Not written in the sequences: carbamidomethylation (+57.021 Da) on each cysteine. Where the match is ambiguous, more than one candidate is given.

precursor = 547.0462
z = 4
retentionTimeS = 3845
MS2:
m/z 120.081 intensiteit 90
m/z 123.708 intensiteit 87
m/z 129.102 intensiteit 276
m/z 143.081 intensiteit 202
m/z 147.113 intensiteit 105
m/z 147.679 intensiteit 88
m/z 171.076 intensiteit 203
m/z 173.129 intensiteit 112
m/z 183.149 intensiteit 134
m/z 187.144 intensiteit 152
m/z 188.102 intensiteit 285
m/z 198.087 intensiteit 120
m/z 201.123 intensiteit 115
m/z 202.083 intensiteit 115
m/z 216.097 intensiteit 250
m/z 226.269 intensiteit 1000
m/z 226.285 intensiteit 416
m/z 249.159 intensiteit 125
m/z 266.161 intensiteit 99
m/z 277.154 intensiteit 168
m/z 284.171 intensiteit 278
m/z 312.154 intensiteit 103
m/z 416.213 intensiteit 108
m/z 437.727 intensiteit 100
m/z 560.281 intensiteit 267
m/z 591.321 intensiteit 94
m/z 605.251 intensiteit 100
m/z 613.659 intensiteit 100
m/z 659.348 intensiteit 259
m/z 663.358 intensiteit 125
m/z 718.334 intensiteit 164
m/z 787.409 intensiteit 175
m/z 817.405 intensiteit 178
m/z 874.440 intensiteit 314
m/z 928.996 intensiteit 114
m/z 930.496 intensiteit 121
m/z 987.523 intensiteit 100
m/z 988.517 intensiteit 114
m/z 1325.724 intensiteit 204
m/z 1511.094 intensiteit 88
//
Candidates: {"NTLSNTTKPIQISQVFEHK": 0.99}
Mods: none
Theoretical neutral mass: 2184.1539 Da
Precursor mass error: +0.8 ppm
Explained intensity: 53%
Bonds covered: 11 of 18
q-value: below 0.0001
From protein: DNA-directed RNA polymerase subunit beta'' (rpoC2, Q7PCJ6)
Residues: 2967-2985
Protein's organism: Chlamydomonas reinhardtii
Measured neutral mass: 2184.156 Da
Peak annotations: y7+ (874.44); a2+ (188.10); y2+ (284.17); y1-H2O+ (129.10); y4+ (560.28); y5+ (659.35); b2+ (216.10); y11+ (1325.72); y6+ (787.41); y11++ (663.36); b2-H2O+ (198.09); internal-SN (202.08); internal-LS (201.12); y8+ M+1 (988.52); y16++ (929.00); internal-LS-CO (173.13); b4+ (416.21); y1+ (147.11); b3-NH3+ (312.15); y8+ (987.52); y7++ (437.73); y2-H2O+ (266.16); imm(F) (120.08)

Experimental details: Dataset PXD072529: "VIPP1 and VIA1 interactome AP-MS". The study covers Synechocystis sp. PCC 6803 and Chlamydomonas reinhardtii. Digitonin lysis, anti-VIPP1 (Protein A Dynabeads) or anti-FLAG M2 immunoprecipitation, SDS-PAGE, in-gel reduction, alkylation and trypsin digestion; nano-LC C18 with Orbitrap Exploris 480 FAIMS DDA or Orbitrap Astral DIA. Protein cleavage by trypsin. Method used for fragmentation: HCD.